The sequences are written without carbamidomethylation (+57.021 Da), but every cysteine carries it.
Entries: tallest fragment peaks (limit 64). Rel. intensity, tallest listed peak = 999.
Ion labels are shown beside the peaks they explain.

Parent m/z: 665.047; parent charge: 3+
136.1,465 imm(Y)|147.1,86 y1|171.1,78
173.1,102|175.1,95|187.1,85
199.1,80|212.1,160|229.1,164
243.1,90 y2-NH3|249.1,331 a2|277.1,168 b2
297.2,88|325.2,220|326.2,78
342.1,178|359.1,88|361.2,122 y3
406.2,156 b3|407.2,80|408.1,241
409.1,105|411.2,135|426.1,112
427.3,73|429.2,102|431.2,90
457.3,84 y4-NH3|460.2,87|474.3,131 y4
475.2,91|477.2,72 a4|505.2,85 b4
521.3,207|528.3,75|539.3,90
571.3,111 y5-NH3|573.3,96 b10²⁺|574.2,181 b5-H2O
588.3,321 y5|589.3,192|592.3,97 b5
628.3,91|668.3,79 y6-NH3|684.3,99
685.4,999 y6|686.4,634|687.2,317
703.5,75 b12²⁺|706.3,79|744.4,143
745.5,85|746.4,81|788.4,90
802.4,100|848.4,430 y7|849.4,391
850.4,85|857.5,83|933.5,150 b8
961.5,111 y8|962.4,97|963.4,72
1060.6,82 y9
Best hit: YLEVSLLDVLYPNLTIK (confident)
PTMs: none
Explained intensity: 45%
Bonds covered: 12 of 16
Organism: Trichodesmium erythraeum
Neutral mass: 1992.119 Da
Order not fixed by the main ion series: Y1-L2, L6-D8, T15-I16

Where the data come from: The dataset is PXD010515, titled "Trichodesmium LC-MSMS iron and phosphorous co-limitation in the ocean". The material is from Trichodesmium erythraeum IMS101. Sample details: strain: IMS101. Protease used: trypsin. MS used: Orbitrap Fusion. Low-resolution MS/MS; allow 0.5 m/z on fragment masses.